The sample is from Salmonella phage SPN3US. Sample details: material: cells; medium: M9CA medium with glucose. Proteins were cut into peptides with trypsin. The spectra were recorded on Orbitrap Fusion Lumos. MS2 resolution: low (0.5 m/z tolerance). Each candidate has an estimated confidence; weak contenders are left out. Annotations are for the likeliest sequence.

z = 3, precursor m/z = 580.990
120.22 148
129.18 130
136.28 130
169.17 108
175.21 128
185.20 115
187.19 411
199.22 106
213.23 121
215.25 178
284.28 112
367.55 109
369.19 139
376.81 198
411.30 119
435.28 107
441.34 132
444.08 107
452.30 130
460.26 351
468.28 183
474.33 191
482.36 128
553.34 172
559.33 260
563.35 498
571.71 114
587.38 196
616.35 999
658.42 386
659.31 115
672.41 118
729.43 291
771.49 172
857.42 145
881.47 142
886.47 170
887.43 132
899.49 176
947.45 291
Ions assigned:
y1	175.21
b4-NH3	411.30
b8-H2O++	441.34
y4	460.26
y5	559.33
b10++	563.35
y6	616.35
y7	729.43
b8-H2O	881.47
b8	899.49
First choice: QVLSQLTELLGVGNNR (prob. 90%)
Modifications: none
Molecular formula: C74H129N23O25
Calculated mass: 1739.9530 Da
Observed mass: 1739.948 Da
Stretches of unproven order: Q1-E8, G13-N15